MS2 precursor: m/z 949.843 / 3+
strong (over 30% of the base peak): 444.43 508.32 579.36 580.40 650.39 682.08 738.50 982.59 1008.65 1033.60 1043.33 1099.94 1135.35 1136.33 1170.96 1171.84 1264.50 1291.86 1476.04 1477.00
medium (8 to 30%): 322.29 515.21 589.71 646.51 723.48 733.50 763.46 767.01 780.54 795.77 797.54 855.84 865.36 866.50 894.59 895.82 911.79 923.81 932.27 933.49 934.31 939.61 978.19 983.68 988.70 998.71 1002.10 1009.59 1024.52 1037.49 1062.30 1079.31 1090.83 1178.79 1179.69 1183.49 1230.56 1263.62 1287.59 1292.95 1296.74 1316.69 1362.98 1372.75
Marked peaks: [(322.29, "y2"), (444.43, "b2"), (508.32, "y3"), (579.36, "y4"), (580.40, "y4+i"), (650.39, "y5"), (738.50, "b13^2"), (763.46, "y6"), (767.01, "b14^2"), (780.54, "b6-NH3"), (795.77, "b15^2"), (797.54, "b6"), (894.59, "y7"), (911.79, "b17-H2O^2"), (933.49, "y18^2 or y8-H2O"), (982.59, "b8"), (983.68, "b8+i"), (988.70, "y19-H2O^2"), (1008.65, "y9"), (1009.59, "y9+i"), (1043.33, "b20^2"), (1099.94, "b21^2"), (1135.35, "b22^2"), (1170.96, "b23^2"), (1178.79, "b10"), (1179.69, "b10+i"), (1291.86, "b11"), (1292.95, "b11+i"), (1362.98, "b12"), (1372.75, "y13"), (1476.04, "b13"), (1477.00, "b13+i")]
Candidate: (tmt)-TIPGAQGQPVIAIGGSYGGMLAAWFR
Confidence: 0.99
Mods: a TMT 6/10/11-plex tag on the N-terminus; Calculated monoisotopic mass: 2846.5104 Da; Explained intensity: 64%; Backbone bonds with an ion: 16 of 25; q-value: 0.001; Protein: Lysosomal Pro-X carboxypeptidase (Prcp, Q7TMR0); Taxon: Mus musculus; Precursor neutral mass: 2846.507 Da; Stretches of unproven order: T1-I2, P3-Q6, G7-Q8, P9-V10, S16-Y17, F25-R26

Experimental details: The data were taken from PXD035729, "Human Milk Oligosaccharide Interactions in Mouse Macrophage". Organism(s): Mus musculus. Sample conditions: strain: RAW 264.7; material: macrophage cells; extract: streptavidin enrichment of probe-crosslinked proteins. For digestion, trypsin was used. Fragmentation used: CID. MS2 resolution: low (0.5 m/z tolerance).